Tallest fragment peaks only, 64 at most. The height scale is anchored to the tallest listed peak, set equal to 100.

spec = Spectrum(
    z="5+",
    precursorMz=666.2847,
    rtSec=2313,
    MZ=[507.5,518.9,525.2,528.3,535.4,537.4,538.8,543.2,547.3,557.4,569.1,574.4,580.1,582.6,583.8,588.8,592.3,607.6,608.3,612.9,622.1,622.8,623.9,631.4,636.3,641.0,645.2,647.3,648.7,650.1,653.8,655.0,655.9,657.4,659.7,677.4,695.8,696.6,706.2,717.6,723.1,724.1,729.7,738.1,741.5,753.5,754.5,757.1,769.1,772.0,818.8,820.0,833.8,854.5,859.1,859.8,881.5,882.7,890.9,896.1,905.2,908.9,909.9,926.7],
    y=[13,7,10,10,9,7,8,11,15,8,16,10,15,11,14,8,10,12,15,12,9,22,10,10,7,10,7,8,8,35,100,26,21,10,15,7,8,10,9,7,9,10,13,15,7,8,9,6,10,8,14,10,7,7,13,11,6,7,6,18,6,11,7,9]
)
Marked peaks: 753.5 y6+
Best hit: RGHNDGEDSLTHTDVSSFQTM[Oxidation]DQM[Oxidation]VSNMR - 0.55 / RGHNDGEDSLTHTDVSSFQTM[Oxidation]DQMVSNM[Oxidation]R - 0.25 / RGHNDGEDSLTHTDVSSFQTMDQM[Oxidation]VSNM[Oxidation]R - 0.05
Protein match: Myeloid leukemia factor 1 (MLF1, P58340) | Location: 55-83 | Precursor neutral mass: 3326.387 Da

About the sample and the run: Source species: Homo sapiens. The proteins were cleaved with trypsin. Instrument = LTQ Orbitrap Velos; fragmentation = CID. Fragment tolerance: 0.5 m/z.